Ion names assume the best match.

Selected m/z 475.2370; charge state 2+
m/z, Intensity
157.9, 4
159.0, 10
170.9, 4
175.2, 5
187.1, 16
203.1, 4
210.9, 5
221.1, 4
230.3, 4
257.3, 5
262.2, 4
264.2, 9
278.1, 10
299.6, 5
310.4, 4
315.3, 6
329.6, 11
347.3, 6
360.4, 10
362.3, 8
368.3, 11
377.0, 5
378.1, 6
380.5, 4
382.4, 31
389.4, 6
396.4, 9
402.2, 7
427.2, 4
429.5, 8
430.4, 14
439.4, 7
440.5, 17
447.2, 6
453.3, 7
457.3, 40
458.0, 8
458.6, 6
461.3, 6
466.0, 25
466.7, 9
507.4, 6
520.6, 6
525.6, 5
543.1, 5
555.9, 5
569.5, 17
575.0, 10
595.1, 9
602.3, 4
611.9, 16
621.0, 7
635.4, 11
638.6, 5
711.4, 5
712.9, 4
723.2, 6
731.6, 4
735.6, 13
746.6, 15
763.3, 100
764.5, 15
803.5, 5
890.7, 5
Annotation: 389.4 -> y3 | 635.4 -> y5 | 763.3 -> y6 | 382.4 -> y6++ | 187.1 -> b2 | 315.3 -> b3 | 430.4 -> b4 | 803.5 -> b7 | 159.0 -> a2 | 764.5 -> y6 isotope
Call: SVQDMELK (almost certain)
Monoisotopic mass: 948.4586 Da; Source protein: Hydrolase (CLNEO_16150, A0A136WEW0); Position in protein: 131-138; Protein's organism: Anaerotignum neopropionicum

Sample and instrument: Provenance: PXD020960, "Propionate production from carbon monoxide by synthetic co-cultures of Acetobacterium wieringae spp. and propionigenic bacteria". Organisms in this study: Acetobacterium wieringae and Anaerotignum neopropionicum DSM 3847. Recorded for this sample: strain: Acetobacterium wieringae strain JM + Anaerotignum neopropionicum DSM 3847; material: cell pellet; treatment: carbon monoxide with 20 mM acetate; medium: basal medium with 1 mM formate, 0.1 g/L yeast extract, 20 mM acetate, CO/N2/CO2 (50:30:20) headspace; time: day 15; extract: SDS lysate, in-gel trypsin digest; fraction: gel slice 3. The proteins underwent trypsin digestion. Setup: LTQ Orbitrap, CID. Expect fragment mass errors of up to 0.5 m/z.